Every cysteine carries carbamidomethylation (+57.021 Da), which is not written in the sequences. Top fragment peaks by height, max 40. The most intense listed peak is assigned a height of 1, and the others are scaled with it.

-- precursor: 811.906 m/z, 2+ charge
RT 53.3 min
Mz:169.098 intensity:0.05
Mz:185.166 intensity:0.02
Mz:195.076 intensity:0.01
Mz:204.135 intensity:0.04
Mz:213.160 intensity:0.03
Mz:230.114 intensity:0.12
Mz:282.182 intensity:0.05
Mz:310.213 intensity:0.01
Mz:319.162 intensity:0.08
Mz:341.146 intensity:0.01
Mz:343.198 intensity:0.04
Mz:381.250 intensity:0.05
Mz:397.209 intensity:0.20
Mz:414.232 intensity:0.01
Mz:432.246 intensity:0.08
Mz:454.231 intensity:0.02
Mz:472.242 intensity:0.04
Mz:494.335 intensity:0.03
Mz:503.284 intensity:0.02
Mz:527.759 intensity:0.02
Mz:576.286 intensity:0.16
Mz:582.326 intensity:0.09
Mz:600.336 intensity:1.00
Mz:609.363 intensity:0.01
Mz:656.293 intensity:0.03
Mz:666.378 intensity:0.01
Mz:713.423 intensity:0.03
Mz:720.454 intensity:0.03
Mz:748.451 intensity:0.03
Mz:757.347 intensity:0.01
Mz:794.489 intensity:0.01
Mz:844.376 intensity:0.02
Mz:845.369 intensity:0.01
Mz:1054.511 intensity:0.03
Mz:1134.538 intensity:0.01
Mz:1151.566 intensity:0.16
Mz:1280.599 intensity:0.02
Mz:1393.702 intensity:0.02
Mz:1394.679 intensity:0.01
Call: TQLEPPISTPHCSR
Estimated probability: 99%
Formula: C68H111N21O23S
Calculated mass: 1621.7882 Da
Explained intensity: 27%
Backbone bonds with an ion: 7 of 13
From protein: Gasp (733010, Q1HPN5)
Location: 83-96
Taxon: Bombyx mori
Measured neutral mass: 1621.797 Da
Stretches of unproven order: T1-Q2, P6-I7, P10-R14
Peak annotations: b2 at 230.11 | b3 at 343.20 | b4-18 at 454.23 | b4 at 472.24 | y9^2 at 527.76 | y10^2 at 576.29 | y5 at 656.29 | y6 at 757.35 | y7 at 844.38 | y9 at 1054.51 | y10-17 at 1134.54 | y10 at 1151.57 | y11 at 1280.60 | y12 at 1393.70

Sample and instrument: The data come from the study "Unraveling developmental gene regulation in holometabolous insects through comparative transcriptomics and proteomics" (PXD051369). The sample was prepared from Bombyx mori. Experimental condition: material: whole animal; time: pupa, day 3 post-pupation; stage: pupa. The peptides result from digestion with trypsin. Fragmentation by HCD; spectra measured on Orbitrap Exploris 480.